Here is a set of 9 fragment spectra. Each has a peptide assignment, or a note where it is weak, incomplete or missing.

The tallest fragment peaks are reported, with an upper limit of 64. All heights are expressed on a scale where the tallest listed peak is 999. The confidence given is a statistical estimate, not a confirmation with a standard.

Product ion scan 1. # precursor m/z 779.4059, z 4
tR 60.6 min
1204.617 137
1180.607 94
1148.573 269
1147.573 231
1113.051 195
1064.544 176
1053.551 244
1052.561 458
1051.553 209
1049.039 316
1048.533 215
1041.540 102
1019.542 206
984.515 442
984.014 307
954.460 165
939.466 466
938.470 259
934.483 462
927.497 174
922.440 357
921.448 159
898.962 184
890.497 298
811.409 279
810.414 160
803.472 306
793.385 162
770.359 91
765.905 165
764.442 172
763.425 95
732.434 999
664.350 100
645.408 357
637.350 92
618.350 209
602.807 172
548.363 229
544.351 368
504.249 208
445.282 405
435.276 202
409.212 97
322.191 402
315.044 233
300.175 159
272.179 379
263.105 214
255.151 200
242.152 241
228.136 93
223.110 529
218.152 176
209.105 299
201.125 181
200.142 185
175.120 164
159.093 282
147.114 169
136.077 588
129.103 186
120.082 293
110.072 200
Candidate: AHLLLTDYNYVVQHEAVEESASTVGGLAK - 0.99
Modified residues: none; Elemental formula: C138H216N36O46; Calculated monoisotopic mass: 3113.5669 Da; Measured neutral mass: 3113.594 Da
Explained peaks: {"imm(H)": 110.07, "y1-H2O": 129.10, "imm(Y)": 136.08, "y1": 147.11, "y2-H2O": 200.14, "y2-NH3": 201.13, "b2": 209.11, "y2": 218.15, "internal VQ": 228.14, "internal GLA": 242.15, "b3": 322.19, "b4": 435.28, "y5": 445.28, "y6": 544.35, "b5": 548.36, "b10^2": 602.81, "y7": 645.41, "y8": 732.43, "b7": 764.44, "b13^2": 765.91, "y9": 803.47, "y10": 890.50, "b15^2": 898.96, "b8": 927.50, "b16^2": 934.48, "b17^2": 984.01, "b17^2+i": 984.52, "y11": 1019.54, "b9": 1041.54, "b18^2": 1048.53, "b18^2+i": 1049.04, "b19^2": 1113.05, "b20-H2O^2": 1147.57, "y12": 1148.57, "b10": 1204.62}

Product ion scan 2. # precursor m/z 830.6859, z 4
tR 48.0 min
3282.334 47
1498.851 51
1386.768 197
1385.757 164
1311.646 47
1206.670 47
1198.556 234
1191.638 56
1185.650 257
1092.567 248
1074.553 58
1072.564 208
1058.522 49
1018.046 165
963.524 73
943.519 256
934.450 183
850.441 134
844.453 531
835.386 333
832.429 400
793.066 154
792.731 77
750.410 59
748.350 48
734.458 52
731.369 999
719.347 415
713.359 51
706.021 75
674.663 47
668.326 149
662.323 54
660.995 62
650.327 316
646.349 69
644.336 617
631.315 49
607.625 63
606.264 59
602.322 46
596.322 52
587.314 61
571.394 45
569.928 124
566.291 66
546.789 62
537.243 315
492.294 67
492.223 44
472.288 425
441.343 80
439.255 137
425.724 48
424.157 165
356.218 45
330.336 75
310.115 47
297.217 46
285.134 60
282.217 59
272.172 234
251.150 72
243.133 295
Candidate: (carb)-HISDLYEDLRDGHNLISLLEVLSGDSLPR - 0.90
Modified residues: carbamylation on the N-terminus; Elemental formula: C144H231N41O49; Calculated monoisotopic mass: 3318.6844 Da; Measured neutral mass: 3318.714 Da
Explained peaks: {"internal LE": 243.13, "y2": 272.17, "internal DGH": 310.12, "internal LLE": 356.22, "internal DGHN": 424.16, "y4": 472.29, "y5": 587.31, "y6": 644.34, "b17^3": 674.66, "y7-H2O": 713.36, "y7": 731.37, "b20^3": 793.07, "y8": 844.45, "y9": 943.52, "y19^2": 1018.05, "y10": 1072.56, "y11": 1185.65, "y13": 1385.76, "y13+i": 1386.77, "y14": 1498.85}

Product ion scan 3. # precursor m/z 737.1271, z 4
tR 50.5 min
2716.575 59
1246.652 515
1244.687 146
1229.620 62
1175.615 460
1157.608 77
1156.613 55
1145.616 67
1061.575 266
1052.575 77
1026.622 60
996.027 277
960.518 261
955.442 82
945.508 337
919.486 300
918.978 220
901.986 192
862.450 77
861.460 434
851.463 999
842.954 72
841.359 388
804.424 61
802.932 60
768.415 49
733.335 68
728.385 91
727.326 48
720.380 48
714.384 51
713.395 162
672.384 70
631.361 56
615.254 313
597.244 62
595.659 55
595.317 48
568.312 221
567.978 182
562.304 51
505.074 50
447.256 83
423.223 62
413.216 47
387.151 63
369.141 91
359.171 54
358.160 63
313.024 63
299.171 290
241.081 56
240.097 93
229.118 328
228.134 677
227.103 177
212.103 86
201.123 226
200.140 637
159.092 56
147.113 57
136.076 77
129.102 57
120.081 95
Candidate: VEEQEPELTSTPNFVVEVIKNDDGKK selected as M+1 - 0.90
Modified residues: none; Elemental formula: C128H206N32O47; Calculated monoisotopic mass: 2943.4713 Da; Measured neutral mass: 2944.479 Da (M+1 peak)
Explained peaks: {"imm(F)": 120.08, "y1-H2O": 129.10, "y1": 147.11, "a2": 201.12, "b2": 229.12, "b3": 358.16, "internal PNF": 359.17, "internal EEQ-H2O": 369.14, "internal EEQ": 387.15, "y4": 447.26, "y15^3": 567.98, "y15^3+i": 568.31, "y12^2": 672.38, "y14^2": 802.93, "y7": 804.42, "b7": 841.36, "y15-NH3^2": 842.95, "y15^2": 851.46, "y16^2": 901.99, "y17^2": 945.51, "y18^2": 996.03, "y19^2": 1052.58, "y10": 1145.62, "y21-H2O^2": 1156.61, "y11": 1244.69}

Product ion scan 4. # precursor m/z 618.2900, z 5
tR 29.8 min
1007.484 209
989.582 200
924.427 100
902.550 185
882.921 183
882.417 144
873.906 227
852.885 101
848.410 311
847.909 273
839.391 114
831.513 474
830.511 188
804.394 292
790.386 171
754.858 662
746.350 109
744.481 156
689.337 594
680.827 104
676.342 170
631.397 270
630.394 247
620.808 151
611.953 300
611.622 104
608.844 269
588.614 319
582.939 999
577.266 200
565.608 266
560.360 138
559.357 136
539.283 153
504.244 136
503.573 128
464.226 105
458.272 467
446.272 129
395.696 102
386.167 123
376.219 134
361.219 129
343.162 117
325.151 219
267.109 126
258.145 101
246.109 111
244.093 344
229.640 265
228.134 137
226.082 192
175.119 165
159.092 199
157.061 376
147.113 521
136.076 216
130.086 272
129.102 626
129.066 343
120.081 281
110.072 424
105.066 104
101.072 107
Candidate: (carb)-SRWQQGNVFSC(cam)SVMHEALHNHYTQK - 0.90
Modified residues: carbamylation on the N-terminus and carbamidomethylation on C11; Elemental formula: C132H195N43O40S2; Calculated monoisotopic mass: 3086.3988 Da; Measured neutral mass: 3086.414 Da
Explained peaks: {"imm(Q)": 101.07, "imm(H)": 110.07, "imm(F)": 120.08, "y1-H2O": 129.10, "y1-NH3": 130.09, "imm(Y)": 136.08, "y1": 147.11, "imm(W)": 159.09, "y2-NH3": 258.15, "y3": 376.22, "y6^2": 395.70, "y7^2": 464.23, "y12^3": 503.57, "y4": 539.28, "y14^3": 565.61, "y10^2": 620.81, "y5": 676.34, "y11-NH3^2": 680.83, "y11^2": 689.34, "y12-NH3^2": 746.35, "y12^2": 754.86, "y6": 790.39, "y13^2": 804.39, "y14-NH3^2": 839.39, "y14^2": 847.91, "y14^2+i": 848.41}

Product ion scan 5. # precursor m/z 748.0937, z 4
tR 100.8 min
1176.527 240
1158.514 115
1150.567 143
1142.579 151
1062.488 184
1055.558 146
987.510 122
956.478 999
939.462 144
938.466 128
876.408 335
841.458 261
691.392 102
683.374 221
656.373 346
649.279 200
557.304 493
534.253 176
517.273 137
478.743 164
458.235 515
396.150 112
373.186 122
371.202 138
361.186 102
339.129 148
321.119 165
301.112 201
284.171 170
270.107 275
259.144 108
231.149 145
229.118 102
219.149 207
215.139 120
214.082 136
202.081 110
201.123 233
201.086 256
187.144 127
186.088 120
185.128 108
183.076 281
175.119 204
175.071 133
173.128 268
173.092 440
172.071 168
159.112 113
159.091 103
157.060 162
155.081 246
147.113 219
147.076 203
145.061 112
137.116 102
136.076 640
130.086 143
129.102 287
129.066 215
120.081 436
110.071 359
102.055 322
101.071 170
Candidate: EASSGGGGSSSNFHINVEESVDGQVVSSHK selected as M+1 - 0.45; alternatively EASSGGGGSSSNFHIN(deam)VEESVDGQVVSSHK - 0.20; alternatively EASSGGGGSSSN(deam)FHINVEESVDGQVVSSHK - 0.20
Measured neutral mass: 2988.346 Da (M+1 peak)
Explained peaks for the leading candidate: {"imm(Q)": 101.07, "a1": 102.06, "imm(H)": 110.07, "imm(F)": 120.08, "y1-H2O": 129.10, "y1-NH3": 130.09, "internal SG": 145.06, "internal SS-CO": 147.08, "y1": 147.11, "internal SS-H2O": 157.06, "internal GGG": 172.07, "a2": 173.09, "internal SS": 175.07, "b2-H2O": 183.08, "internal GQ": 186.09, "b2": 201.09, "internal VE-CO": 201.12, "internal SN": 202.08, "internal VE": 229.12, "b3-H2O": 270.11, "y2": 284.17, "internal DGQ": 301.11, "y3": 371.20, "y4": 458.24, "y9^2": 478.74, "y5": 557.30, "y6": 656.37, "y8": 841.46, "y9-H2O": 938.47, "y9-H2O+i": 939.46, "y9": 956.48, "y11": 1142.58}

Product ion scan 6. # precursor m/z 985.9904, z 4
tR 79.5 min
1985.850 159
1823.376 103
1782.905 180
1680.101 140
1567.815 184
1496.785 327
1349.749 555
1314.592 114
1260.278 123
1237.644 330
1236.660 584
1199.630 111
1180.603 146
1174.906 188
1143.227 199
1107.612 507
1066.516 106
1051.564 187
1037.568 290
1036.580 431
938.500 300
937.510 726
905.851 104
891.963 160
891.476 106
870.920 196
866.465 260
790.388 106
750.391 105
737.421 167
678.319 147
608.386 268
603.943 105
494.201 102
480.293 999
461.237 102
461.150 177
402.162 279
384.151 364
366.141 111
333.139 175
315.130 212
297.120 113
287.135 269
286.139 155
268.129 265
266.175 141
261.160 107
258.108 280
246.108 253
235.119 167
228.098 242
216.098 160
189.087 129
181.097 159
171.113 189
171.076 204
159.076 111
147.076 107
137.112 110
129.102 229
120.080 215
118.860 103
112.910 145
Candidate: SSTGSPTSPLNAEKLESEEDVSQAFLEAVAEEKPHVK - 0.90
Modified residues: none; Elemental formula: C169H270N44O64; Calculated monoisotopic mass: 3939.9226 Da; Measured neutral mass: 3939.932 Da
Explained peaks: {"imm(F)": 120.08, "y1-H2O": 129.10, "a2": 147.08, "internal TG": 159.08, "internal ST-H2O": 171.08, "internal AV": 171.11, "internal ST": 189.09, "internal SQ": 216.10, "internal STG-H2O": 228.10, "internal PH": 235.12, "internal STG": 246.11, "b3-H2O": 258.11, "internal FL": 261.16, "internal SPT-H2O": 268.13, "internal SPT": 286.14, "internal SQA": 287.14, "b4-H2O": 315.13, "b4": 333.14, "b5-H2O": 402.16, "internal SEED": 461.15, "internal AFLE": 461.24, "y4": 480.29, "y5": 608.39, "y6": 737.42, "y7": 866.47, "y16^2": 891.96, "y8": 937.51, "y9": 1036.58, "y10": 1107.61, "y11": 1236.66, "y12": 1349.75, "y13": 1496.79, "y16": 1782.91}

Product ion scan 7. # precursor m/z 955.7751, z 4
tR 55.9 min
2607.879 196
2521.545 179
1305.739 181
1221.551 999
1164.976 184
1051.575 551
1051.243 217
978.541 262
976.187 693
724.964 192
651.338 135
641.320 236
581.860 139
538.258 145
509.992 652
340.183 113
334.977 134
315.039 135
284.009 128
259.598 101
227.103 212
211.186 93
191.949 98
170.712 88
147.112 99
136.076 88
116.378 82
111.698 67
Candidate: LGGVNNILLPQGRPPVFQQPVIFLGADVTHPPAGDGK selected as M+1 - 0.60; alternatively anything else - 0.40
Measured neutral mass: 3819.071 Da (M+1 peak)
Explained peaks: {"y1": 147.11, "b6-NH3": 538.26, "y7": 641.32, "b7-NH3": 651.34, "y30^3": 1051.24, "y30^3+i": 1051.58, "y33^3": 1164.98}

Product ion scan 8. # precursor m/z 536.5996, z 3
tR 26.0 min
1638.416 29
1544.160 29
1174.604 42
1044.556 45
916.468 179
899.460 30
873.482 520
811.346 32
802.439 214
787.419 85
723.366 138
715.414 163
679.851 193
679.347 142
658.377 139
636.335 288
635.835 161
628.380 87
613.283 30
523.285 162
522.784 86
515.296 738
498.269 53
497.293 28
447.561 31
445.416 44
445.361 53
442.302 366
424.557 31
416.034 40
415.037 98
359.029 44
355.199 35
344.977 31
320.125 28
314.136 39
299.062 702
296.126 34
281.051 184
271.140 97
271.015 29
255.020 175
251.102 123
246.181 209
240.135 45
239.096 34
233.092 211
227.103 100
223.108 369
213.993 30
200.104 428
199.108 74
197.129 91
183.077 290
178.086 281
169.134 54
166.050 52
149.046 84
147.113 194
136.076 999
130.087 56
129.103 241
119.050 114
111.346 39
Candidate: YSSPEKEESQ(deam)PVVK - 0.99
Modified residues: deamidation on Q10; Elemental formula: C70H110N16O27; Calculated monoisotopic mass: 1606.7726 Da; Measured neutral mass: 1606.777 Da
Explained peaks: {"y1-H2O": 129.10, "y1-NH3": 130.09, "imm(Y)": 136.08, "y1": 147.11, "a2": 223.11, "b2-H2O": 233.09, "y2": 246.18, "b2": 251.10, "internal SPE-H2O": 296.13, "internal SPE": 314.14, "b3-H2O": 320.13, "internal PEK": 355.20, "y4": 442.30, "y9^2": 522.78, "internal PEKEE": 613.28, "y11^2": 635.84, "y6": 658.38, "y12^2": 679.35, "y12^2+i": 679.85, "y7": 787.42, "y8": 916.47, "y9": 1044.56}

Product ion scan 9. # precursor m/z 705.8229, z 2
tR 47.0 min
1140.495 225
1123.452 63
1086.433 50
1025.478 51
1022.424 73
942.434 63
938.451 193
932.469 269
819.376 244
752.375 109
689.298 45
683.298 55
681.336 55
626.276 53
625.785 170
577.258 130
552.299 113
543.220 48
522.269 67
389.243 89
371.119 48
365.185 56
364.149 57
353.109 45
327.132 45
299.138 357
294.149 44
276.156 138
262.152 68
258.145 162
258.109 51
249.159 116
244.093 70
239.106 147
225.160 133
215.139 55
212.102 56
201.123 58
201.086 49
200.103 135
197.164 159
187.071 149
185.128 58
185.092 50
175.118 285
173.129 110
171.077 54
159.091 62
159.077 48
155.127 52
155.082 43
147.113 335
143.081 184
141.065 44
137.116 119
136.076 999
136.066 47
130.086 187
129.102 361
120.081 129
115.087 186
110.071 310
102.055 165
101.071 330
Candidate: AAQN(deam)SGEAEYIEK - 0.95; alternatively AAQ(deam)NSGEAEYIEK - 0.05
Modified residues: deamidation on N4; Elemental formula: C59H91N15O25; Calculated monoisotopic mass: 1409.6311 Da; Measured neutral mass: 1409.631 Da
Explained peaks for the leading candidate: {"imm(Q)": 101.07, "imm(E)": 102.06, "a2": 115.09, "y1-H2O": 129.10, "y1-NH3": 130.09, "imm(Y)": 136.08, "b2": 143.08, "y1": 147.11, "internal GEA": 258.11, "y2-H2O": 258.15, "y2": 276.16, "internal AEY": 364.15, "y3": 389.24, "y4": 552.30, "y11-H2O^2": 625.79, "y11-NH3^2": 626.28, "y5": 681.34, "y6": 752.38, "y8": 938.45, "b10": 1022.42, "y9": 1025.48, "y10": 1140.50}

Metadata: The sample material stems from Homo sapiens. Proteolytic enzyme: trypsin. Fragmentation technique: HCD.